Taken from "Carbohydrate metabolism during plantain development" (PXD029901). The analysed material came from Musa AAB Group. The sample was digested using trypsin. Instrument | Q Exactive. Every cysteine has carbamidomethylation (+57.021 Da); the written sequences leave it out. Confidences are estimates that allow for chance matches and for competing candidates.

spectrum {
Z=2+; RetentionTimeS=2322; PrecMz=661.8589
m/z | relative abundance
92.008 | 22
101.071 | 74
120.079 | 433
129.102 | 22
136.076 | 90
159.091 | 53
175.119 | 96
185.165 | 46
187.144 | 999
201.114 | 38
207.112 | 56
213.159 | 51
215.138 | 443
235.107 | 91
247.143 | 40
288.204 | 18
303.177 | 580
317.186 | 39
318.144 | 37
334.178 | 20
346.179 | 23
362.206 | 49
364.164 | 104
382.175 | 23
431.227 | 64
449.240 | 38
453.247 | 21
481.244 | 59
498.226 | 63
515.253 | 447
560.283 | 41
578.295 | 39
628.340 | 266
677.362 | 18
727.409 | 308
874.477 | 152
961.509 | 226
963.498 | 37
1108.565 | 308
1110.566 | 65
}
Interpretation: TIFSFVIPDQR
Estimated confidence: secure
Runners-up: none found
PTMs: none; Chemical formula: C62H95N15O17; Theoretical neutral mass: 1321.7030 Da; Precursor error: +0.2 ppm; Matched intensity: 85%; Bond coverage: 8 of 10; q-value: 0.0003; Residues whose order the peaks leave open: T1-I2, P8-D9
Ion assignments: [(101.071, "Q immonium"), (120.079, "F immonium"), (175.119, "y1"), (185.165, "VI-CO internal"), (187.144, "a2"), (207.112, "FS-CO internal"), (213.159, "VI internal"), (215.138, "b2"), (235.107, "FS internal"), (247.143, "FV internal"), (303.177, "y2"), (334.178, "SFV internal"), (362.206, "b3"), (364.164, "FSF-H2O internal"), (382.175, "FSF internal"), (431.227, "b4-H2O"), (449.240, "b4"), (481.244, "FSFV internal"), (498.226, "y4-NH3"), (515.253, "y4"), (578.295, "b5-H2O"), (628.340, "y5"), (677.362, "b6-H2O"), (727.409, "y6"), (874.477, "y7"), (961.509, "y8")]